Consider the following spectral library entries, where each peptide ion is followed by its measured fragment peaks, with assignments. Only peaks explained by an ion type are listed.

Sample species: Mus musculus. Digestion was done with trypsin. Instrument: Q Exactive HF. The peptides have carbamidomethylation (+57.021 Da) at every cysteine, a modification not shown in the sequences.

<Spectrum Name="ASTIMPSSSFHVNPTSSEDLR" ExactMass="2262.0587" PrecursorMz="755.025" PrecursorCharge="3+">
<mz_array>110.071 175.119 187.144 197.128 215.138 242.113 260.123 288.202 345.212 355.197 373.207 643.283 831.886 871.908 880.414 904.437 945.935 1018.477 1117.546 1254.602</mz_array>
<intensity_array>65 77 114 88 85 383 119 371 62 234 135 139 104 66 999 265 323 295 161 66</intensity_array>
<ann>"imm(H)" "y1" "internal TI-CO" "internal TI-H2O" "internal TI" "b3-H2O" "b3" "y2" "a4" "b4-H2O" "b4" "internal PSSSFH" "y15^2" "y16-NH3^2" "y16^2" "y8" "y17^2" "y9" "y10" "y11"</ann>
</Spectrum>
How sure: 0.99

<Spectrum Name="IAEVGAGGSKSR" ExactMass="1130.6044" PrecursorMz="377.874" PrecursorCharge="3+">
<mz_array>102.055 112.087 129.102 157.097 157.133 173.092 175.119 185.128 201.087 296.163 331.682 360.193 409.727 465.244 509.765 591.320 662.352 719.377 818.448</mz_array>
<intensity_array>200 62 296 79 468 259 386 312 530 174 202 641 494 365 328 599 169 999 180</intensity_array>
<ann>"imm(E)" "imm(R-NH3)" "internal VG-CO" "internal VG" "a2" "internal AE-CO" "y1" "b2" "internal AE" "y6^2" "y7^2" "y8^2" "y9^2" "y10-H2O^2" "y11^2" "y6" "y7" "y8" "y9"</ann>
</Spectrum>
How sure: 0.99